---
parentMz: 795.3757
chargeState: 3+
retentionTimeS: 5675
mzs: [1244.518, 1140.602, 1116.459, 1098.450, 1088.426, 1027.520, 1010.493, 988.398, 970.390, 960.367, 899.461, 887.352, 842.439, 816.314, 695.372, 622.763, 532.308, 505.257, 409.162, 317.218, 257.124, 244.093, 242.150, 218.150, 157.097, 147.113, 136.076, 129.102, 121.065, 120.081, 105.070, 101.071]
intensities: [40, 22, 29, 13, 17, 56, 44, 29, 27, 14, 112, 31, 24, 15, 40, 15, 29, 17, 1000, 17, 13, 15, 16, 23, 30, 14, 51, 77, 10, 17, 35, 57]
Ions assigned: 101.071 [imm Q] | 120.081 [imm F] | 129.102 [a1] | 136.076 [imm Y] | 147.113 [y1] | 157.097 [b1] | 218.150 [y2] | 317.218 [y3] | 505.257 [y9-H2O 2+] | 532.308 [y5] | 622.763 [b10 2+] | 695.372 [y6] | 816.314 [b6] | 842.439 [y7] | 887.352 [b7] | 899.461 [y8] | 970.390 [b8-H2O] | 988.398 [b8] | 1010.493 [y9-NH3] | 1027.520 [y9] | 1098.450 [b9-H2O] | 1116.459 [b9] | 1140.602 [y10] | 1244.518 [b10]
Sequence: (+43.01)-IYEDHDATQQLQGFYSQVAK [99%]
Modified residues: carbamylation on the N-terminus
Share of listed intensity explained: 42%
Bond coverage: 14 of 19
Source protein: Inter-alpha-trypsin inhibitor heavy chain H1 (ITIH1, P19827)
Residues: 458-477
Species: Homo sapiens
Order not fixed by the main ion series: Y2-D6, S16-Q17

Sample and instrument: The origin of the sample is Homo sapiens. Sample conditions: extract: depleted plasma, basic reversed-phase peptide fraction; fraction: 2. The digest was prepared with trypsin. The method of fragmentation was HCD.